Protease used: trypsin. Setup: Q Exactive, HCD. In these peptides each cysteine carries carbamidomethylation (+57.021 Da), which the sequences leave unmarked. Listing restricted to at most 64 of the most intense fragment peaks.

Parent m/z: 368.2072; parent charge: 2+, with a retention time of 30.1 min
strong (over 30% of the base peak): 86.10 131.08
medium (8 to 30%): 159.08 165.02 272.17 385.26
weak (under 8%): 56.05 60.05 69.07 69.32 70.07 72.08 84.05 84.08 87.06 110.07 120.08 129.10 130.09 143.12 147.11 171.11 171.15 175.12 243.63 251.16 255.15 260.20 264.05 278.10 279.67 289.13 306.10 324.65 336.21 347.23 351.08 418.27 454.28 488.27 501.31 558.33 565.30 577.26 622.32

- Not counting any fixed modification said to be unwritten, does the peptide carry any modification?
  Yes. The peptide carries the following: oxidation on M3.

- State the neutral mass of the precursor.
  In daltons, 734.400, from (m/z − 1.00728) × 2.

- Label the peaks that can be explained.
  86.10: L/I immonium, 131.08: AS-CO internal, 159.08: AS internal, 558.33: y6-CH4SO, 129.10: y1-H2O, 622.32: y6, 60.05: S immonium, 171.11: b2, 147.11: y1, 143.12: a2, 84.08: K-NH3 immonium, 418.27: y4, 130.09: y1-NH3, 336.21: prec-CH4SO++, 260.20: y2, 347.23: y3, 565.30: y5, 501.31: y5-CH4SO

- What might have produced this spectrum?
  IGM[Oxidation]ASLK 99%